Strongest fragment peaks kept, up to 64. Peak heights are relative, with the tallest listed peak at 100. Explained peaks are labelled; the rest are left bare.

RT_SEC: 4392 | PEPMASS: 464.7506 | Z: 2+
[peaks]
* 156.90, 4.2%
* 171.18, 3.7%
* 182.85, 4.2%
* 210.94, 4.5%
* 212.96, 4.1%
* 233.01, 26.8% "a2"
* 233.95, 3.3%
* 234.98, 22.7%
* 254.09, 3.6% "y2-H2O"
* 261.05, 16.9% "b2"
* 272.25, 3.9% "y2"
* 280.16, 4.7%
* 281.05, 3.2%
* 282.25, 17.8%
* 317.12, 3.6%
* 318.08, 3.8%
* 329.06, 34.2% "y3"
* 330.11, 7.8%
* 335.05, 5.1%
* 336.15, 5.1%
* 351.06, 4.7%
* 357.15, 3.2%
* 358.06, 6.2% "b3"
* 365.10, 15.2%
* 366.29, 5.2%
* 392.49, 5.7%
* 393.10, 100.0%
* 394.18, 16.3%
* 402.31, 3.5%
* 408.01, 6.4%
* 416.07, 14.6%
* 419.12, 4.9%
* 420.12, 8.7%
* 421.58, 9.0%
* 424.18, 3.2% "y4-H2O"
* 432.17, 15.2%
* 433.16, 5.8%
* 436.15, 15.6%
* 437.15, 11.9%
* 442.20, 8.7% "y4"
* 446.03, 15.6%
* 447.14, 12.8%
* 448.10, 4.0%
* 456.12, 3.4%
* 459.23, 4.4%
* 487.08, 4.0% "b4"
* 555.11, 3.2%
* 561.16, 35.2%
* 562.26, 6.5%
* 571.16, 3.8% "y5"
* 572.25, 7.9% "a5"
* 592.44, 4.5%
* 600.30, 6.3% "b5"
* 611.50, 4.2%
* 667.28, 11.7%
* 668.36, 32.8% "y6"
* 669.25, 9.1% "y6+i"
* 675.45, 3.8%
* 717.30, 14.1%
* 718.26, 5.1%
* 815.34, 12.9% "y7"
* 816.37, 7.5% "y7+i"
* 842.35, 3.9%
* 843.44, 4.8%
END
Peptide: LFN(-17.03)ELGPR
Est. probability: 0.90
Mods: ammonia loss on N3
Mass error: +5.6 ppm
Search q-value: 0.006
Species: Escherichia coli
Observed mass: 927.487 Da

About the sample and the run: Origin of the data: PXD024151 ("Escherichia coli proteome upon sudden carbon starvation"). Material from Escherichia coli was analysed. Experimental condition: material: cells. Protease used: trypsin. Peptides were fragmented with CID and the spectra were recorded on LTQ Orbitrap Elite. Fragment masses are of low resolution, good to about 0.5 m/z.